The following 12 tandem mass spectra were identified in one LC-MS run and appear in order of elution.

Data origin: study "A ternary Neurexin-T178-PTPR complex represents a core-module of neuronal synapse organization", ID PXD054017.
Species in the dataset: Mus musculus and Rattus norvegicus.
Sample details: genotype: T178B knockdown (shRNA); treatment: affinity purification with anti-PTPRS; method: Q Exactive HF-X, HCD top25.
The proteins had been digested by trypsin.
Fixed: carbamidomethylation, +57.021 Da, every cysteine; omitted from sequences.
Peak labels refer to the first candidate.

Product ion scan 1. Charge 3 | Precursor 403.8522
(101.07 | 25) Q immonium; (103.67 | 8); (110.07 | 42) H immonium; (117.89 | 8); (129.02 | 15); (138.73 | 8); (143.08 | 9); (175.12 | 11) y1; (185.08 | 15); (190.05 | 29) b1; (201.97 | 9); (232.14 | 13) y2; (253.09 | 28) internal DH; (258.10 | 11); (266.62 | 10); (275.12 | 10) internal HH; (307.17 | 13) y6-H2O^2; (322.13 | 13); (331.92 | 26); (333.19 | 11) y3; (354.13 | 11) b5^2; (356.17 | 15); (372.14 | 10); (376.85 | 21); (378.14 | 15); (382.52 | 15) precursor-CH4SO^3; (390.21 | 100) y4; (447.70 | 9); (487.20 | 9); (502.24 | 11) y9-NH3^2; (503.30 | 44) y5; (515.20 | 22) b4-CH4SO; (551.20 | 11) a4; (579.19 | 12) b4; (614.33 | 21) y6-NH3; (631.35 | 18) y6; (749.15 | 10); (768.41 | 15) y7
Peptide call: [Acetyl]-M[Oxidation]DHHQLGTGR
Chance of being right: 99%
Order not fixed by the main ion series: D2-H3

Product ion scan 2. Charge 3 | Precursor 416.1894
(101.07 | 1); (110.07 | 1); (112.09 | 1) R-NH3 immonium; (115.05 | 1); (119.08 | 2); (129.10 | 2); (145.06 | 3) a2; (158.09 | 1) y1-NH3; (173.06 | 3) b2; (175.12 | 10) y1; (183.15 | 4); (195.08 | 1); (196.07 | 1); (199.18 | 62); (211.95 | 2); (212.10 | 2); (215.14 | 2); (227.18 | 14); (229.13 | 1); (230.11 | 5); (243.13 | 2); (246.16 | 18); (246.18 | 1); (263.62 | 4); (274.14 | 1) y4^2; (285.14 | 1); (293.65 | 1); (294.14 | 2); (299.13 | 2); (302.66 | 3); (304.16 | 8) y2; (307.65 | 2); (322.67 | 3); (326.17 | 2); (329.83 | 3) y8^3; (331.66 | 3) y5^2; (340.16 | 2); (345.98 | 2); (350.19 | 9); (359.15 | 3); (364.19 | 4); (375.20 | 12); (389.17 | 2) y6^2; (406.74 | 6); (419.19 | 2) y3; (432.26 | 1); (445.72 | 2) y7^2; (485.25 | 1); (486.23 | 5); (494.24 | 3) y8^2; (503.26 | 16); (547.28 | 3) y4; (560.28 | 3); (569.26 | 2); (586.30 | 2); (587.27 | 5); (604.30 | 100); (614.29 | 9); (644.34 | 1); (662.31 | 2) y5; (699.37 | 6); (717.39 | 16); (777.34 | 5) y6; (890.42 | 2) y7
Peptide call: DGSPLDDKDER
Chance of being right: 90%
Order not fixed by the main ion series: D1-G2

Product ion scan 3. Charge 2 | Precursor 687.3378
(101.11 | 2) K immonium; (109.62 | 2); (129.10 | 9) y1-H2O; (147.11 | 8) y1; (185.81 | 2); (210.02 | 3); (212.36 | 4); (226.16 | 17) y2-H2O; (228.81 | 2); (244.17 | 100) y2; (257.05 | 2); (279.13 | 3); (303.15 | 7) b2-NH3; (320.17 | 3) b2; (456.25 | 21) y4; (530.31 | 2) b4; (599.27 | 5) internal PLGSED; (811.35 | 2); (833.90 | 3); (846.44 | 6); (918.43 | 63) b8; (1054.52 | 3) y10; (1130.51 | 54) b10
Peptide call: YRPLGSEDPDPK
Chance of being right: 90%
Order not fixed by the main ion series: Y1-R2, P3-L4, G5-D8, P9-D10

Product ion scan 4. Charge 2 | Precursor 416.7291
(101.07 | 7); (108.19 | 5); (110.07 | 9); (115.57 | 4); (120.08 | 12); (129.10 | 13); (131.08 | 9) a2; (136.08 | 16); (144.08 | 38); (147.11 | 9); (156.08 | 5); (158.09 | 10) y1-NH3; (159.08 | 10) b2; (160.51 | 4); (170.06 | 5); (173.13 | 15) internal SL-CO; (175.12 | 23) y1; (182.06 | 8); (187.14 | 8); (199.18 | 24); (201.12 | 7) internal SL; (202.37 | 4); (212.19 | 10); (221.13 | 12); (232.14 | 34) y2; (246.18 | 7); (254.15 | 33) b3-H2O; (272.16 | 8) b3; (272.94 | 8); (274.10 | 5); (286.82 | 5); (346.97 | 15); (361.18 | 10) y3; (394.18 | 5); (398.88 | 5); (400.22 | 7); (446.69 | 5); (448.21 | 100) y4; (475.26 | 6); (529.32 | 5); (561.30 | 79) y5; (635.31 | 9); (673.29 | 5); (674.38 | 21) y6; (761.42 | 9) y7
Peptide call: ASLISEGR
Chance of being right: 99%
Order not fixed by the main ion series: none

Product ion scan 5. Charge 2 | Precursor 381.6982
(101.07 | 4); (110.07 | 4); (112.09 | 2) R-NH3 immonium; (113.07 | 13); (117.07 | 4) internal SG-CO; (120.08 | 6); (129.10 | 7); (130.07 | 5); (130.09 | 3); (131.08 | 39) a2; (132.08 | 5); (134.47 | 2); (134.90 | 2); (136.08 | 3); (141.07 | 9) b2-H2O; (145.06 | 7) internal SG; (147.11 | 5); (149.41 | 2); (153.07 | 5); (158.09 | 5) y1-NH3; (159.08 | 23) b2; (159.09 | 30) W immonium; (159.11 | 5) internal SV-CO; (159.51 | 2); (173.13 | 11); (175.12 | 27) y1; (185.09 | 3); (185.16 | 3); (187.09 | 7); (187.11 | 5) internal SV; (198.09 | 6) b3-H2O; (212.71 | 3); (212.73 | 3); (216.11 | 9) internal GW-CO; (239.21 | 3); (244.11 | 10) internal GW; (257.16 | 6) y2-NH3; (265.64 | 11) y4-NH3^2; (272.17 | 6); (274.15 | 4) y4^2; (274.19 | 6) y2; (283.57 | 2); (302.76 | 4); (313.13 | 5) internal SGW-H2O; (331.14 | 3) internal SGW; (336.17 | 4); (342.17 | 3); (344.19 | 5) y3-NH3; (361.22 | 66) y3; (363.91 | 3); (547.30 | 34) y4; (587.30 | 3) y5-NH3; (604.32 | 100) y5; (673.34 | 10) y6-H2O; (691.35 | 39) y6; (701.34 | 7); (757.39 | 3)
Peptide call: ASGWSVR
Chance of being right: 99%
Order not fixed by the main ion series: none

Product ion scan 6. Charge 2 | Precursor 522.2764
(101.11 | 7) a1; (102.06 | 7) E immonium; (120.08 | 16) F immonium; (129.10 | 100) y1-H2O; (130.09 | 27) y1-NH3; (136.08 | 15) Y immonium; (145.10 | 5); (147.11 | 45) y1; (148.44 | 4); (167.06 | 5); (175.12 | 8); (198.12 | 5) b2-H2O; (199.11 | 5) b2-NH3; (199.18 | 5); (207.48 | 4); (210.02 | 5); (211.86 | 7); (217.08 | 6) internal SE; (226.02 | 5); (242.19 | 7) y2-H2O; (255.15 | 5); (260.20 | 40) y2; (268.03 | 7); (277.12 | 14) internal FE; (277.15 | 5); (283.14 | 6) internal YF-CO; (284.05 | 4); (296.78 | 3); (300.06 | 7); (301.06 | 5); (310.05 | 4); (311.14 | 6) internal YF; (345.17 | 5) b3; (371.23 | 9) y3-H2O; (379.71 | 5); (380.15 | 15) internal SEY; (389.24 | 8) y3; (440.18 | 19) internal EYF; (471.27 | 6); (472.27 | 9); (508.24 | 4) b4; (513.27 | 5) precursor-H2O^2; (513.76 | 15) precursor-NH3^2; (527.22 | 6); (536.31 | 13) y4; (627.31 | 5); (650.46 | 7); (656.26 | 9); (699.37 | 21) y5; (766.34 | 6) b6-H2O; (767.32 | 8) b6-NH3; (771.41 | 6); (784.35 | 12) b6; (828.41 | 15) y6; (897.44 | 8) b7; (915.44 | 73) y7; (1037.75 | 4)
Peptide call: KSEYFELK
Chance of being right: 99%
Order not fixed by the main ion series: none

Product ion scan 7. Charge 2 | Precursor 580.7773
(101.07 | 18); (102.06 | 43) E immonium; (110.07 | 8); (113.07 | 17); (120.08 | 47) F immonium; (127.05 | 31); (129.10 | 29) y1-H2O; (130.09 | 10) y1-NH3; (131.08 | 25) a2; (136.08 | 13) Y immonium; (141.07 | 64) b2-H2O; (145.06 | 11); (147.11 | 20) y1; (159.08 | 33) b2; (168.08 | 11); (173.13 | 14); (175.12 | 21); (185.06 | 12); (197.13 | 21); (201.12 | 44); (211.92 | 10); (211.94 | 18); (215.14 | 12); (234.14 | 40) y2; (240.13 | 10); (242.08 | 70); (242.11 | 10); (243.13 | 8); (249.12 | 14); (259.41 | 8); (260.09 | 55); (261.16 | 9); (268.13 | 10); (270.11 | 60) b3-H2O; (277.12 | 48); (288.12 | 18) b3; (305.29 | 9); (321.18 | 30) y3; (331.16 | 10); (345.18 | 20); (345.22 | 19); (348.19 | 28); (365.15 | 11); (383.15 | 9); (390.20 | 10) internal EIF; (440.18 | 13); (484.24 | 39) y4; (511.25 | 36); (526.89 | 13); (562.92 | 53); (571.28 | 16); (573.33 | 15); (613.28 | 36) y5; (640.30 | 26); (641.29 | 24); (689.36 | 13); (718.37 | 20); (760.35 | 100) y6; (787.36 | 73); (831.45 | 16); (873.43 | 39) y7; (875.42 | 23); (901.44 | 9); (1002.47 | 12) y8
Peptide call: GTEIFEYSSK
Chance of being right: 99%
Order not fixed by the main ion series: G1-T2

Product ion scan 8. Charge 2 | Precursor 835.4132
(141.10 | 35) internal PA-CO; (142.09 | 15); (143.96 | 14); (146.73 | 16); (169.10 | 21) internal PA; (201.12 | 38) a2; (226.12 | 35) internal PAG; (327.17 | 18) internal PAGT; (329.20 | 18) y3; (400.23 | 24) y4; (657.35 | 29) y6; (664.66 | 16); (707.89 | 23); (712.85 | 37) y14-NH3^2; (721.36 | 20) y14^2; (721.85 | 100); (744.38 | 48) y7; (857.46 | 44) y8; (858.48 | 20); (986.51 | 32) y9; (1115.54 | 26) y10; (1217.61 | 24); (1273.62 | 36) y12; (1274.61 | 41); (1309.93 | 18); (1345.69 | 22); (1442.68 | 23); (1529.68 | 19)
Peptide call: EVPAGTEELSWAAGPR
Chance of being right: 99%
Organism: Rattus norvegicus
Order not fixed by the main ion series: E1-V2, P3-A4, G5-T6, W11-A12, G14-R16

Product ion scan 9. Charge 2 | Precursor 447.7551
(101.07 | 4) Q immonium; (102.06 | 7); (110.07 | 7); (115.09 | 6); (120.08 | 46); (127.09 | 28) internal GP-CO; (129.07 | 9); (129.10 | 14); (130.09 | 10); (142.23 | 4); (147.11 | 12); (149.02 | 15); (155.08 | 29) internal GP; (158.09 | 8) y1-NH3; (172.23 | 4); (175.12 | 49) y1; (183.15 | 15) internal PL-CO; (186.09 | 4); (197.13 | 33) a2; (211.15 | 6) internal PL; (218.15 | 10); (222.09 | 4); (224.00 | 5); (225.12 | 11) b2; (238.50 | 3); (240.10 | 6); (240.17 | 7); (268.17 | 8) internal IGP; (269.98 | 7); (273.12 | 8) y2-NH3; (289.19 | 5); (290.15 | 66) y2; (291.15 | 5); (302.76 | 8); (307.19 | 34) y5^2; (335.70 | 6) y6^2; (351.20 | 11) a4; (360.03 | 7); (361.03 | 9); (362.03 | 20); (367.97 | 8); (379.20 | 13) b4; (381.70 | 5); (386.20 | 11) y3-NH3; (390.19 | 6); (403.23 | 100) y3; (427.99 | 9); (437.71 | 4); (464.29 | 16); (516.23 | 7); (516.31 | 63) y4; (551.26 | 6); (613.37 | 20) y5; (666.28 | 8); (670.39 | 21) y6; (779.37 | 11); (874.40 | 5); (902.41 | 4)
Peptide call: [Gln->pyro-Glu]-QIGPLIDR
Chance of being right: 99%
Order not fixed by the main ion series: Q1-I2

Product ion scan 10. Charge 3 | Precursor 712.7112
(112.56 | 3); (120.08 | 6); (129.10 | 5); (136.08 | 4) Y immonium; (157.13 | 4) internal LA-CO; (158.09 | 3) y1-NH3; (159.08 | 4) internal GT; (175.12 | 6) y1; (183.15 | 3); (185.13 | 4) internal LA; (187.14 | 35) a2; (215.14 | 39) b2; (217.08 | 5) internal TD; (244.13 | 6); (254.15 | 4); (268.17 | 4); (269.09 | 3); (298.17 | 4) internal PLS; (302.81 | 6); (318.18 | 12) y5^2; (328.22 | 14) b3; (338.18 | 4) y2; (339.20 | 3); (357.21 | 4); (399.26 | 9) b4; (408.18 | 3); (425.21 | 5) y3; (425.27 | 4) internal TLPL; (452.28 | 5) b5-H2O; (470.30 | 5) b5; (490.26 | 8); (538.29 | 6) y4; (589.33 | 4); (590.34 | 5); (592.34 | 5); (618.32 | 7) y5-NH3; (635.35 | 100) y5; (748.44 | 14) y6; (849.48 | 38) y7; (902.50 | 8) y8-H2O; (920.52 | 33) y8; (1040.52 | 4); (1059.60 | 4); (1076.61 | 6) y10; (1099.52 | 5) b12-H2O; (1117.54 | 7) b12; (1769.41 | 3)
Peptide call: TLLAAGTTDSEGVATLPLSYR
Chance of being right: 99%
Order not fixed by the main ion series: T1-L2, G6-E11

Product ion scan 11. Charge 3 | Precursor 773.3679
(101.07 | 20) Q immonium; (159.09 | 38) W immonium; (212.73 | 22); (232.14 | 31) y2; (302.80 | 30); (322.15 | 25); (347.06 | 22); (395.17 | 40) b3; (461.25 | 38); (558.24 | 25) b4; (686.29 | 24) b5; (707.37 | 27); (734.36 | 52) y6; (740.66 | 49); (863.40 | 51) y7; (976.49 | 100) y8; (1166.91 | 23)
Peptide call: [Gln->pyro-Glu]-QPWYQLSNNEVIECITQGR
Chance of being right: 90%
Order not fixed by the main ion series: Q1-W3, L6-V11, C14-Q17, G18-R19

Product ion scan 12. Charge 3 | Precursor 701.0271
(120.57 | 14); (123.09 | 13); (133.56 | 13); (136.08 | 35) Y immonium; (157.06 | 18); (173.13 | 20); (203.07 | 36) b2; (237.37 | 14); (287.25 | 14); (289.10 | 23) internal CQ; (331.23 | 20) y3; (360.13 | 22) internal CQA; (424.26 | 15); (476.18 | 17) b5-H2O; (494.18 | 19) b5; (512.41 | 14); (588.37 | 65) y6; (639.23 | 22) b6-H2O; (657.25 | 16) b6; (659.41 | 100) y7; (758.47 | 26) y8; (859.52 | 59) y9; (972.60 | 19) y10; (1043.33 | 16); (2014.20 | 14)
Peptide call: SDAGYYICQALTVAGSILAK
Chance of being right: 90%
Order not fixed by the main ion series: S1-D2, A3-Y5, I7-A10, G15-I17, L18-K20